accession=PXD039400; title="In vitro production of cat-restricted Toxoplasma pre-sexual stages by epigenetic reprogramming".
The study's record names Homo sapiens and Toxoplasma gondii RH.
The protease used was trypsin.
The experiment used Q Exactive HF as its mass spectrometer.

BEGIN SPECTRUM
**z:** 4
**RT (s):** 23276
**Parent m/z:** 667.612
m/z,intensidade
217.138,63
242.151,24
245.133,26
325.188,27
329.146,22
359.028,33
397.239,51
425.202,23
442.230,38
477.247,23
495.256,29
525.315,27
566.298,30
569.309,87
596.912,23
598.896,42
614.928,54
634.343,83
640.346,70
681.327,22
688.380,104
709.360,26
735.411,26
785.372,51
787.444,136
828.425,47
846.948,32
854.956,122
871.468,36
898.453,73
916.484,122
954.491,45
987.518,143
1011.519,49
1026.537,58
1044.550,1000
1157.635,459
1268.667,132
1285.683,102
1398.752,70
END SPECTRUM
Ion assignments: 525.32 is y4, 688.38 is y5 +Y, 787.44 is y6 +V, 916.48 is y7 +E, 987.52 is y8 +A, 1044.55 is y9 +G, 1157.64 is y10 +I, 1285.68 is y11 +Q, 1398.75 is y12 +I, 735.41 is y13²⁺ +A, 245.13 is b2 +MI, 569.31 is b6, 640.35 is b7 +A, 828.43 is b9 +ST, 1026.54 is y9-H2O, 1268.67 is y11-NH3, 634.34 is y11-H2O²⁺, 854.96 is y15-H2O²⁺, 709.36 is b8-H2O, 217.14 is a2, 242.15 is int. IQ, 325.19 is int. APVG, 329.15 is int. QEA, 442.23 is int. IQEA
Proposed peptide: MIAPVGASTIQEAIQIGAEVYQHLK
Reliability: high
Close rivals: none
Modifications: none
Chemical formula: C119H195N31O36S
Calculated mass: 2666.4102 Da
Intensity explained: 83%
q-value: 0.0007
Species: Toxoplasma gondii
Order taken from the database: M1-I2, A3-G6, S8-T9, I10-E12, Q22-K25